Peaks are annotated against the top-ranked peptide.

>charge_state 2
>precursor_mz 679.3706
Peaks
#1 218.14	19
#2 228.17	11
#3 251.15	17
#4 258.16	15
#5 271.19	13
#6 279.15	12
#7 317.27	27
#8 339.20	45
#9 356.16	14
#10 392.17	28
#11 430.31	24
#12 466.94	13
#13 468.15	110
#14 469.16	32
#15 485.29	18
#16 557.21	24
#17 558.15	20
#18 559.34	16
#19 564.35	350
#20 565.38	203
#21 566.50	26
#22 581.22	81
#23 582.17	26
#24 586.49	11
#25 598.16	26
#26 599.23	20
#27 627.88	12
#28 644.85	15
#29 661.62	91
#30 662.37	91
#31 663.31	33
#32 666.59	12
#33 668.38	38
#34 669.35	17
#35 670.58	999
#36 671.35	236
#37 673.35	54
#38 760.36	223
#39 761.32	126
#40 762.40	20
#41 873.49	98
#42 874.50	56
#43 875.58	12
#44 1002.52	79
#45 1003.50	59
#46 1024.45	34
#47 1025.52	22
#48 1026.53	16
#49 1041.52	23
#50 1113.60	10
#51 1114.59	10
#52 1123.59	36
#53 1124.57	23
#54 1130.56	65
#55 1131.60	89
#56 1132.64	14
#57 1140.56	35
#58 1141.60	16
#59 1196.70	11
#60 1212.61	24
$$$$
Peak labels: 218.14 is y2; 317.27 is y3; 339.20 is b3-NH3; 430.31 is y4; 468.15 is b4-NH3; 469.16 is b4-NH3 13C; 581.22 is b5-NH3; 582.17 is b5-NH3 13C; 598.16 is b5; 668.38 is b6-NH3; 669.35 is b6-NH3 13C; 670.58 is precursor-H2O++; 673.35 is y6; 760.36 is y7; 761.32 is y7 13C; 873.49 is y8; 874.50 is y8 13C; 1002.52 is y9; 1003.50 is y9 13C; 1024.45 is b9-NH3; 1025.52 is b9-NH3 13C; 1041.52 is b9; 1123.59 is b10-NH3; 1124.57 is b10-NH3 13C; 1130.56 is y10; 1140.56 is b10; 1141.60 is b10 13C; 1212.61 is y11-NH3
Leading candidate: QVQELSDQIVAK, confident, 99%
Modified residues: none
Elemental formula: C58H100N16O21
Mass error: +1.3 ppm
Explained intensity: 62%
Backbone bonds with an ion: 8 of 11
Observed mass: 1356.727 Da
Order taken from the database: Q1-V2, D7-Q8, A11-K12

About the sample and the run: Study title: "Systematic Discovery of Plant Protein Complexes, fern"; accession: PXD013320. Sample: Ceratopteris richardii. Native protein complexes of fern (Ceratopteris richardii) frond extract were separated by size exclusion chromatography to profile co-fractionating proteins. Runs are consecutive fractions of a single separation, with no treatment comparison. Digestion of the proteins employed trypsin. Data acquired on Orbitrap Fusion. MS2 resolution: low (0.5 m/z tolerance).